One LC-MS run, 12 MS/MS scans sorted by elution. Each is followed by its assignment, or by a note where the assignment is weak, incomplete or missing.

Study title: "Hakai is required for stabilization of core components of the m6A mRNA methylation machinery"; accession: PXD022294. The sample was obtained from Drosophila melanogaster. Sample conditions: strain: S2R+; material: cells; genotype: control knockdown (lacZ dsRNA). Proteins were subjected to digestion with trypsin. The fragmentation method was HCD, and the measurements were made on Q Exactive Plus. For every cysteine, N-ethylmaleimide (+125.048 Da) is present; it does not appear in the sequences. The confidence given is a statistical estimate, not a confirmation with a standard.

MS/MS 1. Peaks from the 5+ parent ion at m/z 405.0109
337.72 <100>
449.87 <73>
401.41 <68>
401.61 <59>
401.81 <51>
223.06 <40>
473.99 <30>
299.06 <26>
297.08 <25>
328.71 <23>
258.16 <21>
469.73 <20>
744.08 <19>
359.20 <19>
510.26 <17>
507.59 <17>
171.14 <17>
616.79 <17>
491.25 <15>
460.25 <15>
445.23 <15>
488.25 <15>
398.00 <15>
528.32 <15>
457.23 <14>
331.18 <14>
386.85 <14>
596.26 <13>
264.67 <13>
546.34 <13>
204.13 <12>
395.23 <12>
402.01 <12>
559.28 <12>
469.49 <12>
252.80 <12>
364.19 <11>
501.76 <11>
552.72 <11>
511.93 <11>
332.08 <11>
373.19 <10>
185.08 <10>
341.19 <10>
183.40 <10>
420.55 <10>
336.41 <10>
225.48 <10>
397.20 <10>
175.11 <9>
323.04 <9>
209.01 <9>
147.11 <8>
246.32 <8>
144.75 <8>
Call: unidentified

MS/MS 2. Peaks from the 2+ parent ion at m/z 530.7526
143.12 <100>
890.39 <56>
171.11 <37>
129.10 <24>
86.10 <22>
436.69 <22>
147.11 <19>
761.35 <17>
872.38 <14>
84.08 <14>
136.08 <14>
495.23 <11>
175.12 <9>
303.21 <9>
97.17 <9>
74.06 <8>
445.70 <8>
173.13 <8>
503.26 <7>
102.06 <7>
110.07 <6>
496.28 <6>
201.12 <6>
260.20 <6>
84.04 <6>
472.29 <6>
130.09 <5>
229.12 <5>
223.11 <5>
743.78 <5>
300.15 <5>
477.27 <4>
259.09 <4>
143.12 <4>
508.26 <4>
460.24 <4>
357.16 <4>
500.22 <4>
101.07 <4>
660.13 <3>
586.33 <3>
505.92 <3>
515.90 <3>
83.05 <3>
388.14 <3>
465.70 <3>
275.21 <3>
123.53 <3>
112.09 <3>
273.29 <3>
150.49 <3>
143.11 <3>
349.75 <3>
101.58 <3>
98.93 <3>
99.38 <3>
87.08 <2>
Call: AVEEECKK [probable, 90%]
Matched peaks: y1 (147.11); y2 (275.21); y3 (503.26); y5 (761.35); y6 (890.39); y6 2+ (445.70); y7 2+ (495.23); b2 (171.11); b3 (300.15); y1-H2O (129.10); y1-NH3 (130.09); y6-H2O (872.38); y6-H2O 2+ (436.69); a2 (143.12); internal-VE-CO (201.12); internal-VE (229.12); internal-EE (259.09); internal-CK (357.16); internal-EEE (388.14); imm. E-H2O (84.04); imm. K-NH3 (84.08); imm. E (102.06)

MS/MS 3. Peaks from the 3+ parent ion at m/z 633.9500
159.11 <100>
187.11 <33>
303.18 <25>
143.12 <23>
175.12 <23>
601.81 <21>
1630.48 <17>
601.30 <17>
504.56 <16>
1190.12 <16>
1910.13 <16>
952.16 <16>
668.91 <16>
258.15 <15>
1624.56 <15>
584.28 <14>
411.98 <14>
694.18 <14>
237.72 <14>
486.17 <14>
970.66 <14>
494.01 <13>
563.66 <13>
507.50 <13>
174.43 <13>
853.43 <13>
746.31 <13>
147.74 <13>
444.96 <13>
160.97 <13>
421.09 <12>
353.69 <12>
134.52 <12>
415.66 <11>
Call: no peptide assigned

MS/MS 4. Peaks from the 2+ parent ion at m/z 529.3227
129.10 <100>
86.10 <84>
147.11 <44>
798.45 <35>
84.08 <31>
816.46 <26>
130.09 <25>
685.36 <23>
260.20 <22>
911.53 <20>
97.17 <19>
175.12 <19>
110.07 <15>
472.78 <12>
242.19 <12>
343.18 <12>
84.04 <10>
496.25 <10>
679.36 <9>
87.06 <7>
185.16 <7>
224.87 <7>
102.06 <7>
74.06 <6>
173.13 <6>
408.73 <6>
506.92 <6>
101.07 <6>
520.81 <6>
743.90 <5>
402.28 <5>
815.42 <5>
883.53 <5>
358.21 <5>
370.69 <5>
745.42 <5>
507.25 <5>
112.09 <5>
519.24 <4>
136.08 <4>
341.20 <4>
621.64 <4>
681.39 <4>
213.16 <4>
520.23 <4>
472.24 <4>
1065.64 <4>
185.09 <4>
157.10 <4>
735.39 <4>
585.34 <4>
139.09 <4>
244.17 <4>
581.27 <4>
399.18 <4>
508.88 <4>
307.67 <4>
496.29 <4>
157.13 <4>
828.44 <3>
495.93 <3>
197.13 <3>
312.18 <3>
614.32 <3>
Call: KLWQEIIK [outside chance, 35%] / VRETQAILK [outside chance, 15%]
Matched peaks, assuming the first: y1 (147.11); y2 (260.20); y6 (816.46); y6 2+ (408.73); b2 (242.19); b5 (685.36); b5 2+ (343.18); b6 (798.45); b7 (911.53); y1-H2O (129.10); y1-NH3 (130.09); a7 (883.53); p-NH3 2+ (520.81); imm. E-H2O (84.04); imm. K-NH3 (84.08); imm. L/I (86.10); imm. Q (101.07); imm. E (102.06)

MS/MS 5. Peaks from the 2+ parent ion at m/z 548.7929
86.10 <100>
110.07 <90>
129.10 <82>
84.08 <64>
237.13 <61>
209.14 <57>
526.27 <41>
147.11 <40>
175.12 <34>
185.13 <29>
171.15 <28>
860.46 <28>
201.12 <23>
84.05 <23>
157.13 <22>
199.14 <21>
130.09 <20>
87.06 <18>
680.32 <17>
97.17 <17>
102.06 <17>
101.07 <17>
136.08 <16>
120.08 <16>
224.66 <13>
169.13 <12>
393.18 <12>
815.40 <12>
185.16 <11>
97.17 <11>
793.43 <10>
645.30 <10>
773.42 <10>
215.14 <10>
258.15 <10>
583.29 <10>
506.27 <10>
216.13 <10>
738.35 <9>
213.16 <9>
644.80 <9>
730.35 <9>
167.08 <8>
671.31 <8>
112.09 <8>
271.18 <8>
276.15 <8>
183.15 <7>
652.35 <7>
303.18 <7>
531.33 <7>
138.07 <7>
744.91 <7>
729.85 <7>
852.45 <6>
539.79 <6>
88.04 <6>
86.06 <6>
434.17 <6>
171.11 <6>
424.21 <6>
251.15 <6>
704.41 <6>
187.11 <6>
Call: no confident match

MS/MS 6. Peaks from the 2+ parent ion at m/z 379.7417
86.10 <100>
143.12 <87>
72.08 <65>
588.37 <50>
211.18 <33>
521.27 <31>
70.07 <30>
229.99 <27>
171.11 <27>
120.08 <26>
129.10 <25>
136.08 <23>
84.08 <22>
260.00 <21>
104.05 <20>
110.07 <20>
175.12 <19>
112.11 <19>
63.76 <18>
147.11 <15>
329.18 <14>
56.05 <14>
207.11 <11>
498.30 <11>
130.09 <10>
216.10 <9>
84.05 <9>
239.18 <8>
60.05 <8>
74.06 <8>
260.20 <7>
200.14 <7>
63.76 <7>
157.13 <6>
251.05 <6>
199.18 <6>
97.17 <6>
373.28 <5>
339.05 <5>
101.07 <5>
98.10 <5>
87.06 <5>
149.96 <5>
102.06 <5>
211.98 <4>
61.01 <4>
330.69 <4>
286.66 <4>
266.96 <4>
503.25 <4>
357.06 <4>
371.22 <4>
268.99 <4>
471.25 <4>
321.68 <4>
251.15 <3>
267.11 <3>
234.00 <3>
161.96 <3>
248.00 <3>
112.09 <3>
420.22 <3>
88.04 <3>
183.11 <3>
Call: no reliable match

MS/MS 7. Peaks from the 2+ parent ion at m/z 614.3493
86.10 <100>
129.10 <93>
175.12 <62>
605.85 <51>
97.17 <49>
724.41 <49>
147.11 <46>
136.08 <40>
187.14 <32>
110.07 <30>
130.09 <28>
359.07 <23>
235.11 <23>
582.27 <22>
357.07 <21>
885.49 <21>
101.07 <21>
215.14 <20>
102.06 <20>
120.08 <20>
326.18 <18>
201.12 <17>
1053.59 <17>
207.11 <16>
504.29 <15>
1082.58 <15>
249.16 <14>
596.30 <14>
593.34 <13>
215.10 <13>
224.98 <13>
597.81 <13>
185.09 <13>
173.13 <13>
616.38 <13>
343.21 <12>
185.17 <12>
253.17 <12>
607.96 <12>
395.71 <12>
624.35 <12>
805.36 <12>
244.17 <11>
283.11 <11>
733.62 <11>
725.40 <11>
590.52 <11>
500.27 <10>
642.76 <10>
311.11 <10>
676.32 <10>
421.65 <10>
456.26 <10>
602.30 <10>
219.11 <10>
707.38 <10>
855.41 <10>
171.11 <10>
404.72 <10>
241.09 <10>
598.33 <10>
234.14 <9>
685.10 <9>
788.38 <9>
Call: AYLRPGNLPAR [outside chance, 35%]
Matched peaks: y1 (175.12); y3 (343.21); y7 (724.41); b2 (235.11); b4 (504.29); b8 (885.49); b10 (1053.59); y3-NH3 (326.18); y7-NH3 (707.38); a2 (207.11); p-NH3 2+ (605.85); imm. L/I (86.10); imm. Y (136.08)

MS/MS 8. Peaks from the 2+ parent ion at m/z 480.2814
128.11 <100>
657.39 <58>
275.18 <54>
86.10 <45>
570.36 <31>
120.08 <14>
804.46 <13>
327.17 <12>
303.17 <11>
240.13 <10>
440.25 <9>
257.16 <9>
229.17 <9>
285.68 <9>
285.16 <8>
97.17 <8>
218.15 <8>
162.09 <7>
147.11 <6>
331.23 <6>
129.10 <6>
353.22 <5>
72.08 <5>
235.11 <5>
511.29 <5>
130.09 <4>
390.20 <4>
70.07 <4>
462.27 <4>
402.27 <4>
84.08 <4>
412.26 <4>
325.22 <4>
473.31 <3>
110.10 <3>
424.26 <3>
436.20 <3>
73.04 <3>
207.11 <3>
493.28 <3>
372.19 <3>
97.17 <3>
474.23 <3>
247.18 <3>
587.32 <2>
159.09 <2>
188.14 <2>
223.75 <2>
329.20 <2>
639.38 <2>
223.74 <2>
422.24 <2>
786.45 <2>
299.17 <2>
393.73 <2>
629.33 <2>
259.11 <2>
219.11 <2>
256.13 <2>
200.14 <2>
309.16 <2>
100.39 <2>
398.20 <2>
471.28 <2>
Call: unidentified

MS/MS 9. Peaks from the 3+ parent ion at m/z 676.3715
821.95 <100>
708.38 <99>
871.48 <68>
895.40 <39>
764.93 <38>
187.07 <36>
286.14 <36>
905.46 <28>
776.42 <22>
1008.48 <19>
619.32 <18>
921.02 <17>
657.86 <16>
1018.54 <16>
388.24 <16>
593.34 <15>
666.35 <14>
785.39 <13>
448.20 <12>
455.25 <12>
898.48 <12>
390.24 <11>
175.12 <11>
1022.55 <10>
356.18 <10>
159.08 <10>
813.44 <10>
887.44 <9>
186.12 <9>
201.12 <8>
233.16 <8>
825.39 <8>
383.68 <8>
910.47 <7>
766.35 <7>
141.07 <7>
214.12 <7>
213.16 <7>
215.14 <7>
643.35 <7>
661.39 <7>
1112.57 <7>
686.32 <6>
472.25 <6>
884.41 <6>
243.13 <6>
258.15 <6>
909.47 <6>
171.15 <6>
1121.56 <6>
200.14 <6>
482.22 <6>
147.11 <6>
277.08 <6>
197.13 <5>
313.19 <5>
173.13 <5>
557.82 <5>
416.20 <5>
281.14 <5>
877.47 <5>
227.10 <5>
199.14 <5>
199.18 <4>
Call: GEVVNITEALNTGLIDGRR [probable, 90%]
Matched peaks: y1 (175.12); y3 (388.24); y10 2+ (557.82); y11 2+ (593.34); y12 2+ (657.86); y13 2+ (708.38); y14 2+ (764.93); y15 2+ (821.95); y16 2+ (871.48); y17 2+ (921.02); b2 (187.07); b3 (286.14); y4-H2O 2+ (243.13); y15-NH3 2+ (813.44); b5-NH3 (482.22); b8-NH3 (825.39); a2 (159.08); a3 (258.15); internal-VV-CO (171.15); internal-VN-CO (186.12); internal-IT-H2O (197.13); internal-VV (199.14); internal-VN (214.12); internal-IT (215.14); internal-VVN (313.19)

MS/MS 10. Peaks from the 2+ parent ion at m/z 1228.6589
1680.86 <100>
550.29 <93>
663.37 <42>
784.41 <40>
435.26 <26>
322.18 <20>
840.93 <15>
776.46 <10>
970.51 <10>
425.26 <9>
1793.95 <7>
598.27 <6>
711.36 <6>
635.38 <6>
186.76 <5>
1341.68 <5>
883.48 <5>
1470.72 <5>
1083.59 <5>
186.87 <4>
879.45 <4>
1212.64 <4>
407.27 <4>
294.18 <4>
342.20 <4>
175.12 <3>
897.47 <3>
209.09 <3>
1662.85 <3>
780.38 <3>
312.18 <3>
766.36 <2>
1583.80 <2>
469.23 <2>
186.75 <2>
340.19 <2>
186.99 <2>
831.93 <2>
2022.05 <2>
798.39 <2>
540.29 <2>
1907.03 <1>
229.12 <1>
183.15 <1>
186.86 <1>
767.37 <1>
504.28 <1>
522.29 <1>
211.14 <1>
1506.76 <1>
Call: no confident match

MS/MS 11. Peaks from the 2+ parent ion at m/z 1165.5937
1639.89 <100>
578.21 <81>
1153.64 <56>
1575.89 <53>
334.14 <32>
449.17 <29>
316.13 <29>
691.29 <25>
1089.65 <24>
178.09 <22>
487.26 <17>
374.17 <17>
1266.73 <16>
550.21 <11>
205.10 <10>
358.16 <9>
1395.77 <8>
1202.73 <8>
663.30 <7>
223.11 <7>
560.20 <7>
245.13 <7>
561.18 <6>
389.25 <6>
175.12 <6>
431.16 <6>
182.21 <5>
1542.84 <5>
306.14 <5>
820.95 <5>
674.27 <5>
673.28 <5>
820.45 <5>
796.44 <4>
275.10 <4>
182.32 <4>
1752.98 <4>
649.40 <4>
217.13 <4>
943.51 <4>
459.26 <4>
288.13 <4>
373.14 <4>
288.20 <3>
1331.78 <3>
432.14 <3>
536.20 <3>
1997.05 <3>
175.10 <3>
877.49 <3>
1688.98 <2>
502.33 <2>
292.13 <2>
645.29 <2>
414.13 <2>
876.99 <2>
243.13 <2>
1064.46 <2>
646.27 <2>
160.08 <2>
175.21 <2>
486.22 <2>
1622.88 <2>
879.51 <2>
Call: unassigned

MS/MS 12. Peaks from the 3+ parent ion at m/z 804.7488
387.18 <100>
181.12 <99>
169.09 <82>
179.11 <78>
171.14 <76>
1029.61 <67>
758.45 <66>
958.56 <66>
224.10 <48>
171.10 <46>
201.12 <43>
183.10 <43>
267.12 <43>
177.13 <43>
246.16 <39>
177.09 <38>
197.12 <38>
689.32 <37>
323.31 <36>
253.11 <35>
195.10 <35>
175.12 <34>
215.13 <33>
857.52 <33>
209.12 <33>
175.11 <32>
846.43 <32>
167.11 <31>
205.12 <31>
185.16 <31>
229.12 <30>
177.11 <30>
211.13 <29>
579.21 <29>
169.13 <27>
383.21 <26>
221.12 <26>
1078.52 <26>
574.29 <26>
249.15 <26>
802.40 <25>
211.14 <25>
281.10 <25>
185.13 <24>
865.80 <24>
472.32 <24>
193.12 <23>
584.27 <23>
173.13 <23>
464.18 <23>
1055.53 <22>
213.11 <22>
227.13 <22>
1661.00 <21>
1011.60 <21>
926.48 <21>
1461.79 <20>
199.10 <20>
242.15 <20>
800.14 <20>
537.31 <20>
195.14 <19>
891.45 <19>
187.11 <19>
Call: no peptide assigned